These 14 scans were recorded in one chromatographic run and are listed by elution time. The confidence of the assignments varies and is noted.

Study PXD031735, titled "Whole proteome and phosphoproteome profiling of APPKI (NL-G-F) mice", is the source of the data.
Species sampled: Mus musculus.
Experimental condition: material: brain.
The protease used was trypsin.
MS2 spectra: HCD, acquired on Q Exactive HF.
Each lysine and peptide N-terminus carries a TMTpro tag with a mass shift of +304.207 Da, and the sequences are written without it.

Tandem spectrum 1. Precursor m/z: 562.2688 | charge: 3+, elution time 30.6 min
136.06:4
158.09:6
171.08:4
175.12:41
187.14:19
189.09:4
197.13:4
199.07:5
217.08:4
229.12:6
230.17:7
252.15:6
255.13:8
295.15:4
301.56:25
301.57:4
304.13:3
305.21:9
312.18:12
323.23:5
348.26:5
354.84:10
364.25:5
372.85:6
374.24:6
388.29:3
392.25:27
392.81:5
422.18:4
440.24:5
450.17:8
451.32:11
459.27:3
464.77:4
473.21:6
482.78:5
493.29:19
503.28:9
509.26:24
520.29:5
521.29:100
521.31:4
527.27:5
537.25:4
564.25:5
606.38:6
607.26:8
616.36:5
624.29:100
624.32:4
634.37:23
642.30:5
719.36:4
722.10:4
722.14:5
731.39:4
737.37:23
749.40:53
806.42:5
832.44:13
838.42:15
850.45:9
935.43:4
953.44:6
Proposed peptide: SELDTIDS(+79.97)QHR [99%]
Matched intensity: 71%
Stretches of unproven order: I6-S8
Annotation: y(1) at 175.12; y(2) at 312.18; y(3) at 440.24; b(1) at 392.25; b(2) at 521.29; b(3) at 634.37; b(4) at 749.40; b(5) at 850.45; y(1)-NH3 at 158.09; y(2)-NH3 at 295.15; y(4)-H3PO4 at 509.26; y(4)-H3PO4++ at 255.13; y(5)-H3PO4 at 624.29; y(6)-H3PO4 at 737.37; y(7)-H3PO4 at 838.42; y(8)-H3PO4 at 953.44; b(2)-H2O at 503.28; b(3)-H2O at 616.36; b(4)-H2O at 731.39; b(5)-H2O at 832.44; a(1) at 364.25; a(2) at 493.29; a(3) at 606.38; internal-DT-CO at 189.09; internal-DT-H2O at 199.07; internal-DT at 217.08; internal-LD at 229.12; cleaved tag at 305.21

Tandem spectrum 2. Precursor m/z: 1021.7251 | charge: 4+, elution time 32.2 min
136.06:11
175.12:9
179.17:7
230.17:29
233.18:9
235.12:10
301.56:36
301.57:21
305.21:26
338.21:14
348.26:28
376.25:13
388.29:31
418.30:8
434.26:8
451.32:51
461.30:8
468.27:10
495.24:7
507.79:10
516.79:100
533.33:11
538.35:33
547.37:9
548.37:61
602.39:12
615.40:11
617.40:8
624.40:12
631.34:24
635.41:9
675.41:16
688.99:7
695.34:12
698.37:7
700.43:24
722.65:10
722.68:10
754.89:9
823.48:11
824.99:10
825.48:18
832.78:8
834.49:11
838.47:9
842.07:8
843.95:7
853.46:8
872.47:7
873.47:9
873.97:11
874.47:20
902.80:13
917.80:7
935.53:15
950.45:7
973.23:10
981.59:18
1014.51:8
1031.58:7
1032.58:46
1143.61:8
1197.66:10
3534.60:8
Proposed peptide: EKDTDSTGS(+79.97)PDRDGM(+15.99)QPS(+79.97)PHEPPYHSK [40%] / EKDTDS(+79.97)TGSPDRDGM(+15.99)QPS(+79.97)PHEPPYHSK [15%] / EKDTDS(+79.97)TGS(+79.97)PDRDGM(+15.99)QPSPHEPPYHSK [15%] / EKDTDST(+79.97)GSPDRDGM(+15.99)QPS(+79.97)PHEPPYHSK [5%]
Annotation, assuming the first: y(1) at 451.32; y(2) at 538.35; y(3) at 675.41; y(3)++ at 338.21; y(4) at 838.47; y(5) at 935.53; y(5)++ at 468.27; y(6) at 1032.58; y(6)++ at 516.79; y(9)++ at 698.37; b(1) at 434.26; b(3) at 981.59; b(5) at 1197.66; y(6)-H2O++ at 507.79; y(7)-H2O at 1143.61; internal-PPYH at 495.24; cleaved tag at 305.21

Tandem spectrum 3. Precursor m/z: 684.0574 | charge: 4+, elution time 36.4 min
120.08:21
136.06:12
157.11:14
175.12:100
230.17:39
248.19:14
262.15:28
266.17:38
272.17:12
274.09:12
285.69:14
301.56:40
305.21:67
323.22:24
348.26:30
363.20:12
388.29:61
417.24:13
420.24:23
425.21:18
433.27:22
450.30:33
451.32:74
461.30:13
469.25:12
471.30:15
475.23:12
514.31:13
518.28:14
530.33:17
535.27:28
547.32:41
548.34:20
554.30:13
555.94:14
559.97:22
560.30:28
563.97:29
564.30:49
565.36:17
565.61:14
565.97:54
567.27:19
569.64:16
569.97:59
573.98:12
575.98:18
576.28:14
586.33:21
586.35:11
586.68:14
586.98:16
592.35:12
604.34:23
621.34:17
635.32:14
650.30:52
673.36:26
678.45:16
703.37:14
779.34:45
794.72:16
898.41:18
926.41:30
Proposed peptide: DDDEFHKS(+79.97)ES(+79.97)EDSIRR [85%]
Matched intensity: 28%
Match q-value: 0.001
Stretches of unproven order: H6-D12, S13-R15
Annotation: y(1) at 175.12; y(4)++ at 266.17; b(1) at 420.24; b(2) at 535.27; b(3) at 650.30; b(4) at 779.34; b(5) at 926.41; y(1)-H2O at 157.11; y(4)-NH3 at 514.31; a(5) at 898.41; F immonium at 120.08; cleaved tag at 305.21

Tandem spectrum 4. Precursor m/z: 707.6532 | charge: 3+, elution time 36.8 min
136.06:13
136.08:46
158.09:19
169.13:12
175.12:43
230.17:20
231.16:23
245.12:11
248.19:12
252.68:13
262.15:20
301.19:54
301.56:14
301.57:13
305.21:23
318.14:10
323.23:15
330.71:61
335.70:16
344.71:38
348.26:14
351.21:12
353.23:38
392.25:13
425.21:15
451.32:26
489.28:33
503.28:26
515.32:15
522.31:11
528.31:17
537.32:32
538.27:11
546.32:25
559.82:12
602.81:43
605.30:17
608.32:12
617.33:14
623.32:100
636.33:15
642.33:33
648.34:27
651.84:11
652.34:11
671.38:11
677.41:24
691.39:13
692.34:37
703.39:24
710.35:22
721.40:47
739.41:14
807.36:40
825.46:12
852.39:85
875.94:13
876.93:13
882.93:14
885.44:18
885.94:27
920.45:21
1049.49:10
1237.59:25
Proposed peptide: RAS(+79.97)SPGYIDS(+79.97)PTYSR [75%] / RASS(+79.97)PGYIDS(+79.97)PTYSR [20%]
Annotation, assuming the first: y(1) at 175.12; y(2) at 262.15; y(3) at 425.21; y(5) at 623.32; b(1)++ at 231.16; y(1)-NH3 at 158.09; y(2)-NH3 at 245.12; y(5)-H2O at 605.30; y(6)-H3PO4 at 692.34; y(7)-H3PO4 at 807.36; y(8)-H3PO4 at 920.45; y(11)-H3PO4 at 1237.59; b(3)-H3PO4++ at 301.19; b(4)-H3PO4++ at 344.71; b(7)-H3PO4++ at 503.28; b(8)-H3PO4++ at 559.82; b(9)-H3PO4++ at 617.33; internal-PGY at 318.14; Y immonium at 136.08; cleaved tag at 305.21

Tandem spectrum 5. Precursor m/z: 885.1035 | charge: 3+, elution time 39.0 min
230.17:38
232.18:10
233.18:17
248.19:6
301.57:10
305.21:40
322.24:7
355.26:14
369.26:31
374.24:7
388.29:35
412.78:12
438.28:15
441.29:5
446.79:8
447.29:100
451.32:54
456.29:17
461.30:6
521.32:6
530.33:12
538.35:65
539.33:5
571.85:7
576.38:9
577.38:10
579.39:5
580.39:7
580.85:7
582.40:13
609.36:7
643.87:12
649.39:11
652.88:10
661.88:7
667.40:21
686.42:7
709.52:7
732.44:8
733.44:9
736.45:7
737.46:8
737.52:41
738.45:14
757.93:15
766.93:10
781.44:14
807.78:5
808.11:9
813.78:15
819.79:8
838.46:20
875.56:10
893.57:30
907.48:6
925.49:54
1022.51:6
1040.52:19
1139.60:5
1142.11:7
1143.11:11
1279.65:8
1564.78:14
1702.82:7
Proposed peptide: KSS(+79.97)PSTGS(+79.97)LDSGNESK [75%] / KSS(+79.97)PST(+79.97)GSLDSGNESK [20%]
Annotation, assuming the first: y(1) at 451.32; y(2) at 538.35; y(3) at 667.40; y(4) at 781.44; y(5) at 838.46; y(6) at 925.49; y(7) at 1040.52; b(1) at 737.52; b(1)++ at 369.26; b(2)++ at 412.78; y(3)-H2O at 649.39; y(6)-H2O at 907.48; y(7)-H2O at 1022.51; y(10)-H3PO4 at 1279.65; y(13)-H3PO4 at 1564.78; b(3)-H3PO4 at 893.57; b(3)-H3PO4++ at 447.29; b(5)-H3PO4++ at 539.33; a(1) at 709.52; cleaved tag at 305.21

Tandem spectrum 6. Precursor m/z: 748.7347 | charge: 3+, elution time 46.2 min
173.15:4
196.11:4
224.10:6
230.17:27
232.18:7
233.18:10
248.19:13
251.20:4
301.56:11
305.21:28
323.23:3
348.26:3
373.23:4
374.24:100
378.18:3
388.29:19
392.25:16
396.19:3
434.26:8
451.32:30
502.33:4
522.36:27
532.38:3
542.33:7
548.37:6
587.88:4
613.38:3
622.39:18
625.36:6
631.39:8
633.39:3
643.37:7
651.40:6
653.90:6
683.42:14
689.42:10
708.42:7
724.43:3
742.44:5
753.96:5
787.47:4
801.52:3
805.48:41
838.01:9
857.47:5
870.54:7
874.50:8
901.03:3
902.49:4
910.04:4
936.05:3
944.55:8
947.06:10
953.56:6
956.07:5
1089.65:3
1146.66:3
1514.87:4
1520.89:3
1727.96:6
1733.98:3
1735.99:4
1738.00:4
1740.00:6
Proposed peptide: S(+79.97)PATVKS(+79.97)PGEAK [99%]
Matched intensity: 33%
Stretches of unproven order: S1-S7
Annotation: y(1) at 451.32; y(2) at 522.36; y(3) at 651.40; y(4) at 708.42; y(5) at 805.48; y(3)-H2O at 633.39; y(5)-H2O at 787.47; y(6)-H3PO4 at 874.50; y(7)-H3PO4++ at 653.90; y(9)-H3PO4++ at 753.96; y(11)-H3PO4++ at 838.01; b(3)-H3PO4 at 542.33; b(4)-H3PO4 at 643.37; b(5)-H3PO4 at 742.44; b(6)-H3PO4++ at 587.88; internal-PATVK at 801.52; cleaved tag at 305.21

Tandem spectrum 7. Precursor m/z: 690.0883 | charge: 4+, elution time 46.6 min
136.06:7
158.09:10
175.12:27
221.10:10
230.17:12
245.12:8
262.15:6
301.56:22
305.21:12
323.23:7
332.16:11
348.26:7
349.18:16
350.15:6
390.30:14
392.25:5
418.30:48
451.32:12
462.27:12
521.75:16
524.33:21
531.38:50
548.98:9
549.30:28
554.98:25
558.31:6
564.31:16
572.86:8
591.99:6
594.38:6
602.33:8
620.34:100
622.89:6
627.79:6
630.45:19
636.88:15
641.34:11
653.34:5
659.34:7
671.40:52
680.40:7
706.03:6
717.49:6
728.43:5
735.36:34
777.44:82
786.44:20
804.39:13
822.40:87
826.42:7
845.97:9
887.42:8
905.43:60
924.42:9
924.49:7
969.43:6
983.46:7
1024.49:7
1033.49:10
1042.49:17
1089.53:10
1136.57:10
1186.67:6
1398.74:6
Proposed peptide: ILVSSSRPQS(+79.97)PDHM(+15.99)SDASISSR [98%]
Matched intensity: 71%
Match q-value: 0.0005
Stretches of unproven order: S5-R7, S10-D12
Annotation: y(1) at 175.12; y(2) at 262.15; y(3) at 349.18; y(4) at 462.27; y(5) at 549.30; y(6) at 620.34; y(7) at 735.36; y(8) at 822.40; y(9) at 969.43; b(1) at 418.30; b(2) at 531.38; b(3) at 630.45; b(4) at 717.49; b(7)++ at 524.33; b(8)++ at 572.86; b(9)++ at 636.88; b(12)++ at 826.42; y(1)-NH3 at 158.09; y(2)-NH3 at 245.12; y(3)-NH3 at 332.16; y(6)-H2O at 602.33; y(8)-H2O at 804.39; y(9)-CH4SO at 905.43; y(10)-CH4SO at 1042.49; b(10)-H3PO4++ at 671.40; b(12)-H3PO4++ at 777.44; b(13)-H3PO4++ at 845.97; a(1) at 390.30; internal-PDH at 350.15; cleaved tag at 305.21

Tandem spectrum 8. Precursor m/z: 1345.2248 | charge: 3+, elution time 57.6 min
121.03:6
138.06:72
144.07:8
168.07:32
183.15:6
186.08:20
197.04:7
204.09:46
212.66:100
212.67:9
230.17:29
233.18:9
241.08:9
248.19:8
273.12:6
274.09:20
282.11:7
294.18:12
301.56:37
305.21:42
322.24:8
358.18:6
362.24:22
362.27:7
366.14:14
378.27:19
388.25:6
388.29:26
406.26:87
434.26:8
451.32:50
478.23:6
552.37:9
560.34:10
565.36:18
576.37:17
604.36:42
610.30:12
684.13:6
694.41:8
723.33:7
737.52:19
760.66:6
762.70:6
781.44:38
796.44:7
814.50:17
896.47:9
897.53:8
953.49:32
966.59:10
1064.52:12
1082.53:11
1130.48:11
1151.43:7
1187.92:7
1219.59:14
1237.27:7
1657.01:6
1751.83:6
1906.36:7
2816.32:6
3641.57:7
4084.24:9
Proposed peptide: TPTPLM(+15.99)ANDS(+79.97)TETS(+79.97)EAGEEEEDHEGDSENK [30%] / TPTPLM(+15.99)ANDS(+79.97)T(+79.97)ETSEAGEEEEDHEGDSENK [20%] / TPTPLM(+15.99)ANDS(+79.97)TET(+79.97)SEAGEEEEDHEGDSENK [20%] / TPTPLM(+15.99)ANDST(+79.97)ETS(+79.97)EAGEEEEDHEGDSENK [10%]
Annotation, assuming the first: y(1) at 451.32; y(2) at 565.36; y(3) at 694.41; y(4) at 781.44; y(5) at 896.47; y(6) at 953.49; y(7) at 1082.53; y(8) at 1219.59; y(8)++ at 610.30; b(1) at 406.26; b(3) at 604.36; b(5) at 814.50; y(7)-H2O at 1064.52; y(10)-H2O++ at 723.33; b(6)-CH4SO at 897.53; a(1) at 378.27; a(3) at 576.37; internal-PLM(+15.99) at 358.18; cleaved tag at 305.21

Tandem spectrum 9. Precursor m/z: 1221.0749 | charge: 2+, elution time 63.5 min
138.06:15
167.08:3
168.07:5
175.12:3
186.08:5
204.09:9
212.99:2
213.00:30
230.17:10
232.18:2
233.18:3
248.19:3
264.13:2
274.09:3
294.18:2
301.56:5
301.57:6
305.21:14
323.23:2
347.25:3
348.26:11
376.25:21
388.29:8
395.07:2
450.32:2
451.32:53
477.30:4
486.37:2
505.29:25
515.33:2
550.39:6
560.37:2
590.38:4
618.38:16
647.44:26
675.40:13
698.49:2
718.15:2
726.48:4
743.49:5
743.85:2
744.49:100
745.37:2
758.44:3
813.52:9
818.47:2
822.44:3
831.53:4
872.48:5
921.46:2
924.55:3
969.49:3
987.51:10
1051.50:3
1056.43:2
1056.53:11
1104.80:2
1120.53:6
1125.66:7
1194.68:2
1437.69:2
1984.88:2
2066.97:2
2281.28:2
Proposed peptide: AELGM(+15.99)NDS(+79.97)PS(+79.97)QSPPVK [70%] / AELGM(+15.99)NDS(+79.97)PSQS(+79.97)PPVK [30%]
Annotation, assuming the first: y(1) at 451.32; y(2) at 550.39; y(3) at 647.44; y(4) at 744.49; y(5) at 831.53; b(1) at 376.25; b(2) at 505.29; b(3) at 618.38; b(4) at 675.40; b(5) at 822.44; b(7) at 1051.50; y(4)-H2O at 726.48; y(5)-H2O at 813.52; y(8)-H3PO4 at 1125.66; b(5)-CH4SO at 758.44; b(6)-CH4SO at 872.48; b(7)-CH4SO at 987.51; b(8)-H3PO4 at 1120.53; a(1) at 348.26; a(2) at 477.30; a(3) at 590.38; internal-PPV at 294.18; cleaved tag at 305.21

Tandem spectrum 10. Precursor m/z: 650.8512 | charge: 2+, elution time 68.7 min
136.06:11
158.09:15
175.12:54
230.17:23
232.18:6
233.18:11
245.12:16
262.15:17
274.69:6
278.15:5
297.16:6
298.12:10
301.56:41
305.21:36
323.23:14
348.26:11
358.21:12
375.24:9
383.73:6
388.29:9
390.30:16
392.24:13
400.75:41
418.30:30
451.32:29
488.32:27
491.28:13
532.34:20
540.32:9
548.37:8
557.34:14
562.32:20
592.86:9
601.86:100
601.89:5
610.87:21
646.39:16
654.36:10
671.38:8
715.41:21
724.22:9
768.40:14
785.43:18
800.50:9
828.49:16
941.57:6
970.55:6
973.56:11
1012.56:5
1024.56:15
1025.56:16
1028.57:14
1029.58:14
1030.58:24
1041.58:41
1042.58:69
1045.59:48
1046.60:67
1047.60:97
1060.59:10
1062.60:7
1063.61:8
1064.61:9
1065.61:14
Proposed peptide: LNNS(+79.97)LLSR [99%]
Matched intensity: 35%
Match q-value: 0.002
Stretches of unproven order: none
Annotation: y(1) at 175.12; y(2) at 262.15; y(3) at 375.24; y(4) at 488.32; b(1) at 418.30; b(2) at 532.34; b(3) at 646.39; y(1)-NH3 at 158.09; y(2)-NH3 at 245.12; y(3)-NH3 at 358.21; y(5)-H3PO4 at 557.34; y(6)-H3PO4 at 671.38; y(7)-H3PO4 at 785.43; b(4)-H3PO4 at 715.41; b(5)-H3PO4 at 828.49; b(6)-H3PO4 at 941.57; a(1) at 390.30; prec-H3PO4++ at 601.86; cleaved tag at 305.21

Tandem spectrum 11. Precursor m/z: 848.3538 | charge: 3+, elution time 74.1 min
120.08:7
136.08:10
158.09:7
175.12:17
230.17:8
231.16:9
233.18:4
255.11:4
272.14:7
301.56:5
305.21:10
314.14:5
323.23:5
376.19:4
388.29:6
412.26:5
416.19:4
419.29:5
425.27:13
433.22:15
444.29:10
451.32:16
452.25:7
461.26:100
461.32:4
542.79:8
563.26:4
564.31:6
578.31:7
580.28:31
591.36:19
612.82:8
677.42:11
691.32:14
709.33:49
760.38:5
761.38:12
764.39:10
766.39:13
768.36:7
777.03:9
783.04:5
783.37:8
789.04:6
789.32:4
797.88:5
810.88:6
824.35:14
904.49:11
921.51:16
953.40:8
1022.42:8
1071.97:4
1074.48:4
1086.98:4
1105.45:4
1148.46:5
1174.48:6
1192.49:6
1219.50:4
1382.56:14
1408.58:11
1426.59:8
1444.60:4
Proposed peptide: RFPTDYAS(+79.97)TS(+79.97)EDEFGSNR [80%] / RFPTDYAS(+79.97)T(+79.97)SEDEFGSNR [10%] / RFPTDYAST(+79.97)S(+79.97)EDEFGSNR [5%]
Annotation, assuming the first: y(1) at 175.12; y(3) at 376.19; y(4) at 433.22; y(5) at 580.28; y(6) at 709.33; y(7) at 824.35; y(8) at 953.40; b(1) at 461.32; b(1)++ at 231.16; b(5) at 921.51; b(5)++ at 461.26; b(6)++ at 542.79; b(7)++ at 578.31; y(1)-NH3 at 158.09; y(2)-NH3 at 272.14; y(4)-NH3 at 416.19; y(5)-NH3 at 563.26; y(6)-H2O at 691.32; y(9)-H3PO4 at 1022.42; b(2)-NH3 at 591.36; b(5)-NH3 at 904.49; b(5)-H2O++ at 452.25; b(8)-H3PO4++ at 612.82; internal-PTD at 314.14; F immonium at 120.08; Y immonium at 136.08; cleaved tag at 305.21

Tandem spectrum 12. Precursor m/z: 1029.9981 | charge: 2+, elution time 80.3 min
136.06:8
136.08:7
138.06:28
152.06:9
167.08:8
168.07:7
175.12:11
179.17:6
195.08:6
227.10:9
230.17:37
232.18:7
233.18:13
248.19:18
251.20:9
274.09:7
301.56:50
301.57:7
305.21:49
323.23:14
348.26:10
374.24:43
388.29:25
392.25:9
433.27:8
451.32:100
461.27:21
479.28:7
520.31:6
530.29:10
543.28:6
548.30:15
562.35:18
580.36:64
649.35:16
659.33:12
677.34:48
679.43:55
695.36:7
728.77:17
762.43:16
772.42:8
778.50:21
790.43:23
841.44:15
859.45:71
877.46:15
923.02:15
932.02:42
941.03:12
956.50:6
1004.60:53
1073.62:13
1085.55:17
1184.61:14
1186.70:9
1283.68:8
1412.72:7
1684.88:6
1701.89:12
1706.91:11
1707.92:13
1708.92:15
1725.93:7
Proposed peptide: SSS(+79.97)ELS(+79.97)PEVVEK [95%]
Matched intensity: 41%
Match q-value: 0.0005
Stretches of unproven order: S3-S6, P7-E8
Annotation: y(1) at 451.32; y(2) at 580.36; y(3) at 679.43; y(4) at 778.50; y(6) at 1004.60; b(1) at 392.25; b(2) at 479.28; y(2)-H2O at 562.35; y(7)-H3PO4 at 1073.62; y(8)-H3PO4 at 1186.70; b(2)-H2O at 461.27; b(3)-H3PO4 at 548.30; b(4)-H3PO4 at 677.34; b(5)-H3PO4 at 790.43; cleaved tag at 305.21

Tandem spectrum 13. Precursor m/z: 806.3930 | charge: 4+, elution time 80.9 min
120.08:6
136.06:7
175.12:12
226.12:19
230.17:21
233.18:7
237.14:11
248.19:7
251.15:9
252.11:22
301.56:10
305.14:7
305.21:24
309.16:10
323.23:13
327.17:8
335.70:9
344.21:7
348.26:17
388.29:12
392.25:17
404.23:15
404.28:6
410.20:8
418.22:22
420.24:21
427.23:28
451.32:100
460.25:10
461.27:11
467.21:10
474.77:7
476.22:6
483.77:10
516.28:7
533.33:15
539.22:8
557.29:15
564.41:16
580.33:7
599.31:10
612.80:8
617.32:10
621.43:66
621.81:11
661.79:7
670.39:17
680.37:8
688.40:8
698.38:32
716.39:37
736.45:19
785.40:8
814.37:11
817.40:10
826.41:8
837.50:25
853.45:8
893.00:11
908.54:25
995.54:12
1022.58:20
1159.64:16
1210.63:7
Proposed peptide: SS(+79.97)SS(+79.97)VHLM(+15.99)EPQTTVVHNATDGIK [40%] / SS(+79.97)S(+79.97)SVHLM(+15.99)EPQTTVVHNATDGIK [30%] / SSS(+79.97)S(+79.97)VHLM(+15.99)EPQTTVVHNATDGIK [20%]
Annotation, assuming the first: y(1) at 451.32; y(2) at 564.41; y(3) at 621.43; y(4) at 736.45; y(5) at 837.50; y(6) at 908.54; y(7) at 1022.58; y(8) at 1159.64; y(8)++ at 580.33; y(9)+++ at 420.24; y(14)++ at 893.00; b(1) at 392.25; y(10)-H2O++ at 670.39; b(2)-H3PO4 at 461.27; b(5)-H3PO4 at 814.37; b(6)-H3PO4++ at 476.22; internal-PQT-H2O at 309.16; internal-PQT at 327.17; cleaved tag at 305.21

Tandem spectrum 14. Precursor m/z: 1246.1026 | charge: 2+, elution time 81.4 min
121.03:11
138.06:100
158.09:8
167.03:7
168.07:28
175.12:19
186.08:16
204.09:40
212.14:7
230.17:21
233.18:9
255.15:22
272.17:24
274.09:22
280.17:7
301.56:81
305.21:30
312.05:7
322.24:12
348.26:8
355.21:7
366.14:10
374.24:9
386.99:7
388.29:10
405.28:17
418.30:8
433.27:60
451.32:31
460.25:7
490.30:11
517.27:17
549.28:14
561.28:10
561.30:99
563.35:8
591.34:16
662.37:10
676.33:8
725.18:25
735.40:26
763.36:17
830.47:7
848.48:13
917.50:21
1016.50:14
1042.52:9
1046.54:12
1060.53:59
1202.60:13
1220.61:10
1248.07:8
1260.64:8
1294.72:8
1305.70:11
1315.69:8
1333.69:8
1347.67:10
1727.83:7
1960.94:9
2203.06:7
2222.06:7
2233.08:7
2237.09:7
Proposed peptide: QGTGSLS(+79.97)ESSIPSISDTSTPR [95%]
Matched intensity: 47%
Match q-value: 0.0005
Stretches of unproven order: G4-S5, S7-E8, S10-I11, P12-I14, S18-T19
Annotation: y(1) at 175.12; y(2) at 272.17; y(4) at 460.25; y(5) at 561.30; y(6) at 676.33; y(7) at 763.36; y(10) at 1060.53; y(12) at 1260.64; y(13) at 1347.67; b(1) at 433.27; b(2) at 490.30; b(3) at 591.34; b(5) at 735.40; b(6) at 848.48; y(1)-NH3 at 158.09; y(2)-NH3 at 255.15; y(3)-H2O at 355.21; y(10)-H2O at 1042.52; y(20)-H3PO4 at 1960.94; b(6)-H2O at 830.47; b(7)-H3PO4 at 917.50; b(8)-H3PO4 at 1046.54; b(10)-H3PO4 at 1220.61; b(11)-H3PO4 at 1333.69; a(1) at 405.28; a(3) at 563.35; cleaved tag at 305.21